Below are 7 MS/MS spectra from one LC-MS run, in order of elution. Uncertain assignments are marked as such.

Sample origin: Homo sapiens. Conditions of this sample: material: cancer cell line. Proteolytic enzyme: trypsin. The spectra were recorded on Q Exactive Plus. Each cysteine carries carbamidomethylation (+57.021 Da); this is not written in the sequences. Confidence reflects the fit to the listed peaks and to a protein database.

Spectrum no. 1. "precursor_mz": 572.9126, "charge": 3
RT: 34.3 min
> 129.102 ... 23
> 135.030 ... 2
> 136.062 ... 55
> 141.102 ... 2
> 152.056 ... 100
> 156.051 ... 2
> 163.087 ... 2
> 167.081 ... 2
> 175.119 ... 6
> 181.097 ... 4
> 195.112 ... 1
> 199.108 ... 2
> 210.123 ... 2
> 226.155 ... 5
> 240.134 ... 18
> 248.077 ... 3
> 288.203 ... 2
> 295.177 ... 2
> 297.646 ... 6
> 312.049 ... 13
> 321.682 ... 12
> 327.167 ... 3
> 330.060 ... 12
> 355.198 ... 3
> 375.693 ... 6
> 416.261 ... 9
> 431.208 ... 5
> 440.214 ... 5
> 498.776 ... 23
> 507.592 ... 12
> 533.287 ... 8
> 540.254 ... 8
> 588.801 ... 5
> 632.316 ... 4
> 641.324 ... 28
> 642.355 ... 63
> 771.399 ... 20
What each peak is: 175.119 is y1 +R; 288.203 is y2 +L; 416.261 is y3 +Q; 642.355 is y5 +PE; 321.682 is y5++; 771.399 is y6 +E; 498.776 is y8++ +PK; 533.287 is y9-H3PO4++; 641.324 is y11-H3PO4++; 240.134 is b2-H3PO4; 327.167 is b3-H3PO4; 540.254 is precursor-H3PO4+++; 226.155 is internal PK; 355.198 is internal PKE
Sequence: (ac)-S(ph)KSES(ph)PKEPEQLR
Confidence: strong

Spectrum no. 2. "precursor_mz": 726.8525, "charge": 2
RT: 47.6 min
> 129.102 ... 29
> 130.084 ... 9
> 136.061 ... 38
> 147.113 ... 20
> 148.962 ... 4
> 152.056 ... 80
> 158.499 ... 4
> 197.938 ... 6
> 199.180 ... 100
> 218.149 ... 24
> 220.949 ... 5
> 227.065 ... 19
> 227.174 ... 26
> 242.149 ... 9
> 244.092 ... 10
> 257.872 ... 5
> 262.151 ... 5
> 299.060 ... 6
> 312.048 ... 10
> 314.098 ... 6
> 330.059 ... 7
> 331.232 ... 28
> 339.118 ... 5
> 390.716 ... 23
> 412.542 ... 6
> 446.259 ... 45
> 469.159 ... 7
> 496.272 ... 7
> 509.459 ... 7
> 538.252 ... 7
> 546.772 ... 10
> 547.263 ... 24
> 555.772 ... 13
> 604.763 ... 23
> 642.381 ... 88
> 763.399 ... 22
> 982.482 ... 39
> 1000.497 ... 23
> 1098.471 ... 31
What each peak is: 147.113 is y1 +K; 218.149 is y2 +A; 331.232 is y3 +L; 446.259 is y4 +D; 642.381 is y6 +PV; 1098.471 is y10; 227.174 is b2 +LL; 129.102 is y1-H2O; 130.084 is y1-NH3; 1000.497 is y10-H3PO4; 604.763 is y11-H2O++; 199.180 is a2; 242.149 is internal LQ; 244.092 is internal QD; 496.272 is internal PVDLA
Sequence: LLQDSSS(ph)PVDLAK
Confidence: weak
Other possibilities: LLQDS(ph)SSPVDLAK - very weak; LLQDSS(ph)SPVDLAK - very weak
The site of the modification is ambiguous.

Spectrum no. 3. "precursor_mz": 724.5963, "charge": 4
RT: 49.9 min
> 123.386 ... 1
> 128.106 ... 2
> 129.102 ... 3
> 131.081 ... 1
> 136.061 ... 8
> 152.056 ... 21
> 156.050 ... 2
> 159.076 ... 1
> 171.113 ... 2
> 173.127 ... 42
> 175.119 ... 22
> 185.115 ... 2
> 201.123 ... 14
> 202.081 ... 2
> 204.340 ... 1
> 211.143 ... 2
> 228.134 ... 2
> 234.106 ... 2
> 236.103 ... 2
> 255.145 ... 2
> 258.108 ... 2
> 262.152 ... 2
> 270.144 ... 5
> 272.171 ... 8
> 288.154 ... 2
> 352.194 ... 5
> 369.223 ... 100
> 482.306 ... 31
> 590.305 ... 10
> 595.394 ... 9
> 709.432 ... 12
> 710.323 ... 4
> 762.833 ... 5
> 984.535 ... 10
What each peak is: 175.119 is y1 +R; 272.171 is y2 +P; 369.223 is y3 +P; 185.115 is y3++; 482.306 is y4 +I; 595.394 is y5 +I; 709.432 is y6 +N; 984.535 is y9 +STS; 201.123 is b2 +TV; 288.154 is b3 +S; 255.145 is y2-NH3; 352.194 is y3-NH3; 270.144 is b3-H2O; 173.127 is a2; 131.081 is internal SA-CO; 159.076 is internal SA; 202.081 is internal SN; 211.143 is internal IP; 228.134 is internal NI
Sequence: TVSS(ph)PPTS(ph)PRPGSAATVSASTSNIIPPR
Confidence: very weak
Other possibilities: TVSS(ph)PPTSPRPGSAATVS(ph)ASTSNIIPPR - very weak; TVSS(ph)PPTSPRPGS(ph)AATVSASTSNIIPPR - very weak; TVSS(ph)PPTSPRPGSAAT(ph)VSASTSNIIPPR - very weak
The site of the modification is ambiguous.

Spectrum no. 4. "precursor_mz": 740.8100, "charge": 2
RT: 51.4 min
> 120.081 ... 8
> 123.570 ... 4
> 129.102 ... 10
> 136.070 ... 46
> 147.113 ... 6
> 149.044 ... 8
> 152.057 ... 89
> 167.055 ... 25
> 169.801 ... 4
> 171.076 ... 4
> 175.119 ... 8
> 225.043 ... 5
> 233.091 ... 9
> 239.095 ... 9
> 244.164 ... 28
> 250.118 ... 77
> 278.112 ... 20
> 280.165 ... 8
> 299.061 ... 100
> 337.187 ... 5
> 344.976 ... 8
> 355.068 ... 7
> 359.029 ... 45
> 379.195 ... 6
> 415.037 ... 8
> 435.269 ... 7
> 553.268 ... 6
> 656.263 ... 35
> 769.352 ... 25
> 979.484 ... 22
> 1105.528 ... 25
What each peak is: 147.113 is y1 +K; 244.164 is y2 +P; 656.263 is y6; 769.352 is y7 +I; 979.484 is y9 +PL; 278.112 is b2 +NY; 129.102 is y1-H2O; 1105.528 is y11-H3PO4; 553.268 is y11-H3PO4++; 250.118 is a2
Sequence: NYGS(ph)PLISGST(ph)PK
Confidence: weak
Other possibilities: NYGS(ph)PLISGS(ph)TPK - very weak; NYGS(ph)PLIS(ph)GSTPK - very weak
The site of the modification is ambiguous.

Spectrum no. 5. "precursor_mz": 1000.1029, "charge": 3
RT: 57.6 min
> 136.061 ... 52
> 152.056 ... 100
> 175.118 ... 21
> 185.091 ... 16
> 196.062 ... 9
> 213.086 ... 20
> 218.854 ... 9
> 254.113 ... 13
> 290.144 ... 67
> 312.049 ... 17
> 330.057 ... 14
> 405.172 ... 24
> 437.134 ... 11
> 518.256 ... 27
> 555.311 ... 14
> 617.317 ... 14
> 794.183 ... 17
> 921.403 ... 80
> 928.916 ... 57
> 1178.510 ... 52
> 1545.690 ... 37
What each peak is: 175.118 is y1 +R; 290.144 is y2 +D; 405.172 is y3 +D; 518.256 is y4 +L; 617.317 is y5 +V; 921.403 is y8 +GSC; 1178.510 is y10 +EQ; 1545.690 is y14-H3PO4; 928.916 is y17-H3PO4++; 213.086 is b2-H2O; 185.091 is internal PS; 555.311 is internal PSSLAV
Sequence: ETPSSLAVGSDPDVGS(ph)LQEQGSCVLDDR
Confidence: strong

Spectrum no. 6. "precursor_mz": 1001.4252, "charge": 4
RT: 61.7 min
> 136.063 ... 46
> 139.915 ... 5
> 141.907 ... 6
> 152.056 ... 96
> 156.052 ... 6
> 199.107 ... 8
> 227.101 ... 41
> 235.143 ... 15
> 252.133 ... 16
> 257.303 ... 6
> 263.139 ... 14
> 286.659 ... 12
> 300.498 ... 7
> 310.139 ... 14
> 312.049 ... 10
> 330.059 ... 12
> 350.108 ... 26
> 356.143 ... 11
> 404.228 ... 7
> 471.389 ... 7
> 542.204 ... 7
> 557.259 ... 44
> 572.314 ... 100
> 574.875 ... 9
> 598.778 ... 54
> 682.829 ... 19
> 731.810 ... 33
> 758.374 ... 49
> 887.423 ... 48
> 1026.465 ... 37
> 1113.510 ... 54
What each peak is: 404.228 is y3 +TQR; 572.314 is y5 +PA; 286.659 is y5++; 758.374 is y7 +GE; 887.423 is y8 +E; 557.259 is y10++ +PE; 731.810 is y13++ +PAT(ph); 263.139 is b2 +YV; 1113.510 is b10; 598.778 is y11-H3PO4++; 682.829 is y13-H3PO4++; 235.143 is a2; 199.107 is internal EP-CO; 227.101 is internal EP; 350.108 is internal PAT(ph); 356.143 is internal PEE; 542.204 is internal PEEGE
Sequence: YVEPPEMIGPMRPEQFS(ph)DEVEPAT(ph)PEEGEPATQR
Confidence: strong

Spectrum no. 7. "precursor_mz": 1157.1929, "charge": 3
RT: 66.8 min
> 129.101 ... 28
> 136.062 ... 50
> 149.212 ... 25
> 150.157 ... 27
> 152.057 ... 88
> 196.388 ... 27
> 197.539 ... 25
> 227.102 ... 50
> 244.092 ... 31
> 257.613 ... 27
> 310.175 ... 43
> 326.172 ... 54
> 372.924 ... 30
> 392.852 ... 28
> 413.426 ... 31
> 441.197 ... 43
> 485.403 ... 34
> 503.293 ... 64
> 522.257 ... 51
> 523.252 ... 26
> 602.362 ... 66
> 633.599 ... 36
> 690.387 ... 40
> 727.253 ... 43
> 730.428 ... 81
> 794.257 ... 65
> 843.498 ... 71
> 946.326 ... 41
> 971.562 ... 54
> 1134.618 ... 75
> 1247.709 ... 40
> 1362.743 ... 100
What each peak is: 503.293 is y4; 602.362 is y5 +V; 730.428 is y6 +Q; 843.498 is y7 +L; 971.562 is y8 +Q; 1134.618 is y9 +Y; 1247.709 is y10 +L; 1362.743 is y11 +D; 727.253 is b14++; 326.172 is internal PEV; 441.197 is internal PEVD
Sequence: KGSDDDGGDS(ph)PVQDIDTPEVDLYQLQVNTLR
Confidence: moderate
Other possibilities: KGS(ph)DDDGGDSPVQDIDTPEVDLYQLQVNTLR - very weak; KGSDDDGGDSPVQDIDT(ph)PEVDLYQLQVNTLR - very weak
The site of the modification is ambiguous.